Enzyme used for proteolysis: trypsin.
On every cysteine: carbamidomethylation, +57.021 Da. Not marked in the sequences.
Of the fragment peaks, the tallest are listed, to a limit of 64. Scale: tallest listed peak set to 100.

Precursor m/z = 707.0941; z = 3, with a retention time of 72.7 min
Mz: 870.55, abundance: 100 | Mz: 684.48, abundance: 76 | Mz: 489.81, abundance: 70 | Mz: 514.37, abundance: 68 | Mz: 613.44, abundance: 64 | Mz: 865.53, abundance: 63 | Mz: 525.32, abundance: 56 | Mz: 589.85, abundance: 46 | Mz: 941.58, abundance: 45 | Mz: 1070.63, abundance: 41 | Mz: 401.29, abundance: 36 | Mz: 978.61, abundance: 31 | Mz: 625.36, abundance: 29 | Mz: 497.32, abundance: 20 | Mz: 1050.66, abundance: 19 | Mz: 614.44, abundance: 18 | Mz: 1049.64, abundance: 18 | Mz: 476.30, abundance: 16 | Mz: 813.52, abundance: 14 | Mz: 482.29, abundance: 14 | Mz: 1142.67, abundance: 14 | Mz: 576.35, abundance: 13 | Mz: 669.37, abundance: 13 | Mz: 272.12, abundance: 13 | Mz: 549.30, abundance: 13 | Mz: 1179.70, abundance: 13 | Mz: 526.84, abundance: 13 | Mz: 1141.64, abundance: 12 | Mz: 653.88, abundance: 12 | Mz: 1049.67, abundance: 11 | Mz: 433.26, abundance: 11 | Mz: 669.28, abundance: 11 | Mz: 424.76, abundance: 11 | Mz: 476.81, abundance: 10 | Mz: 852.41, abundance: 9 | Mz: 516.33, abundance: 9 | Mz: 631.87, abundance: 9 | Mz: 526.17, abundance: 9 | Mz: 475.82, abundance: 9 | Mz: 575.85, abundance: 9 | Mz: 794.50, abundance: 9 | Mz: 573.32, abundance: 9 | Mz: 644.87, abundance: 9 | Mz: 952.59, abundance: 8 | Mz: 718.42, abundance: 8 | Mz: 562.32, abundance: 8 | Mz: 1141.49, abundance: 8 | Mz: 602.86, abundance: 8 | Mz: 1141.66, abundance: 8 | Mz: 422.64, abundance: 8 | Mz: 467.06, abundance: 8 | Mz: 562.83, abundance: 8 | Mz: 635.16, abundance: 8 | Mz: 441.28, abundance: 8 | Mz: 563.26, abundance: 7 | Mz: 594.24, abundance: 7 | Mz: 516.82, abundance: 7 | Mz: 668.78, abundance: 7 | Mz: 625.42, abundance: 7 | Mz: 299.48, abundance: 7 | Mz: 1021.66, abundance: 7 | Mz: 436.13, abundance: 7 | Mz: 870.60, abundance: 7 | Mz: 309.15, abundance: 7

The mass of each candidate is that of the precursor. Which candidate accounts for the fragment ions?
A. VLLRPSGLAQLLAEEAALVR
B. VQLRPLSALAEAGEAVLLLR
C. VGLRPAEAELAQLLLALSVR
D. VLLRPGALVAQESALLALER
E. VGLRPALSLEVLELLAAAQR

B (VQLRPLSALAEAGEAVLLLR).

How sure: 0.99
Assigned peaks: int(AEA) at 272.12, y3 at 401.29, b8(2+) at 433.26, int(PLSAL) at 482.29, b9(2+) at 489.81, b4 at 497.32, y4 at 514.37, b10-H2O(2+) at 516.33, b10-NH3(2+) at 516.82, b10(2+) at 525.32, y11-H2O(2+) at 562.32, b5-H2O at 576.35, b11(2+) at 589.85, y5 at 613.44, b12(2+) at 625.36, b13-H2O(2+) at 644.87, b13(2+) at 653.88, y6 at 684.48, b7 at 794.50, y7 at 813.52, b8 at 865.53, y8 at 870.55, y9 at 941.58, b9 at 978.61, b10 at 1049.64, y10 at 1070.63, y11 at 1141.66